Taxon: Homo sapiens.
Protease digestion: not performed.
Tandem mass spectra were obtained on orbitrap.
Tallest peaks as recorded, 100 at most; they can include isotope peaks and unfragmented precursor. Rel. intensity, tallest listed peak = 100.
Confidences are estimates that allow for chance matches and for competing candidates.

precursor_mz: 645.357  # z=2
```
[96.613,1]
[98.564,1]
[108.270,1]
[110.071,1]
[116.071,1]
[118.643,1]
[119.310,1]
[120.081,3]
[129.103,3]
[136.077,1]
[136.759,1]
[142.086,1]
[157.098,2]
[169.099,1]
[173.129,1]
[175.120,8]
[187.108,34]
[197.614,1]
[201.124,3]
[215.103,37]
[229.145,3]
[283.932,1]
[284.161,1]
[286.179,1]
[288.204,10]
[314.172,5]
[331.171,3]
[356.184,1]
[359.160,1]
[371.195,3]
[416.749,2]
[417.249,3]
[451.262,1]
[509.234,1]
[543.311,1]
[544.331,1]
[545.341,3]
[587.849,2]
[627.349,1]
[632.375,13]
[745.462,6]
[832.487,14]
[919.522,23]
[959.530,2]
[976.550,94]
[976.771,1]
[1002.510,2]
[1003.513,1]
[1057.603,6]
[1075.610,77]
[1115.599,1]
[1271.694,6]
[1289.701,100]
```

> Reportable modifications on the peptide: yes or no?
The answer is no.

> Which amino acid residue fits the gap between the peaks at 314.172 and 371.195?
Gap of 57.023 observed, consistent with residue mass 57.021 for glycine (G).

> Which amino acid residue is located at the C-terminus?
Arginine (R).

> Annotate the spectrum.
{"129.103": "internal-VG-CO", "157.098": "internal-VG", "173.129": "internal-SI-CO", "175.120": "y1", "187.108": "a2", "201.124": "internal-SI", "215.103": "b2", "286.179": "a3", "288.204": "y2", "314.172": "b3", "371.195": "b4", "416.749": "y7++", "417.249": "y3", "451.262": "y8-H2O++", "545.341": "y4", "587.849": "y11++", "632.375": "y5", "745.462": "y6", "832.487": "y7", "919.522": "y8", "959.530": "y9-NH3", "976.550": "y9", "1002.510": "b10", "1003.513": "b10 iso1", "1057.603": "y10-H2O", "1075.610": "y10", "1115.599": "b11"}

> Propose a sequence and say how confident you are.
DVVGSSISKELR
Certainty: 99%
Next best: -

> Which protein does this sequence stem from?
Nesprin-2 (SYNE2, Q8WXH0), residues 641 to 652.